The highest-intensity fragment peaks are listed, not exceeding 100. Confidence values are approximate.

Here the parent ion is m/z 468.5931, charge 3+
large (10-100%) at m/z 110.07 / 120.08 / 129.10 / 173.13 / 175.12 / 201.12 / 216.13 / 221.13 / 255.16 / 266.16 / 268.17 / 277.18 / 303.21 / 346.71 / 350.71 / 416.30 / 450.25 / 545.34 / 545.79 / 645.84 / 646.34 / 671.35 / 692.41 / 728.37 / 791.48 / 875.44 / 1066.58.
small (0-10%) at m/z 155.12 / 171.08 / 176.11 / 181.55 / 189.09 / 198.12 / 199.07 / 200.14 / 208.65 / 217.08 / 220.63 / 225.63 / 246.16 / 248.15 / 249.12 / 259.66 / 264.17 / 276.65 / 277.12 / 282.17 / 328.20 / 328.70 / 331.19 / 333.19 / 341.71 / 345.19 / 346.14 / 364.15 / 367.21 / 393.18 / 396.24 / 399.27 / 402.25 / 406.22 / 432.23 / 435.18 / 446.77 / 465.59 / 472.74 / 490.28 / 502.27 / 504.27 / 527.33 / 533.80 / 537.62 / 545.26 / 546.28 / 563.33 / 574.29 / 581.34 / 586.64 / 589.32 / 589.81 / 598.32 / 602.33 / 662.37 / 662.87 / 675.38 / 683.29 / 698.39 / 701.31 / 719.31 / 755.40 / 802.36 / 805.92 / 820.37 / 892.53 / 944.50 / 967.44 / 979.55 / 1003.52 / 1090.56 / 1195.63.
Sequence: LSISKFGPGDQVR
How sure: 0.99
Elemental formula: C62H102N18O19 | Backbone bonds with an ion: 10 of 12 | From protein: Arf-GAP with coiled-coil, ANK repeat and PH domain-containing protein 2 (ACAP2, Q15057) | Protein positions: 539-551 | Neutral mass: 1402.757 Da | Residues whose order the peaks leave open: G9-D10, Q11-V12
Fragment matches: 175.12 -> y1+; 402.25 -> y3+; 574.29 -> y5+; 671.35 -> y6+; 728.37 -> y7+; 875.44 -> y8+; 1003.52 -> y9+; 502.27 -> y9++; 1090.56 -> y10+; 545.79 -> y10++; 602.33 -> y11++; 645.84 -> y12++; 201.12 -> b2+; 173.13 -> a2+; 333.19 -> KFG internal; 120.08 -> imm. F; 646.34 -> y12++ isotope
Another precursor seems to contribute: HKTTIFTDAKESSTVFELKR/5 at m/z 468.45, with 266.16 -> b2+; 303.21 -> y2+; 367.21 -> b3+; 416.30 -> y3+; 545.34 -> y4+; 581.34 -> b5+; 692.41 -> y5+; 791.48 -> y6+; 892.53 -> y7+; 979.55 -> y8+; 1066.58 -> y9+; 1195.63 -> y10+

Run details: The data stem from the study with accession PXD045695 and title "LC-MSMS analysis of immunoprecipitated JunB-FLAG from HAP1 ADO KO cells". Taxon: Homo sapiens. Sample conditions: strain: HAP1; material: cells; genotype: ADO knockout, transfected with JUNB-FLAG plasmid; health: chronic myelogenous leukemia derived cell line; treatment: non-targeting control siRNA; dose: 25 nM siRNA; medium: IMDM; extract: JUNB-FLAG immunoprecipitation (Flag-Trap), Arg-C digest. The instrument was Orbitrap Eclipse, and the fragmentation method was HCD.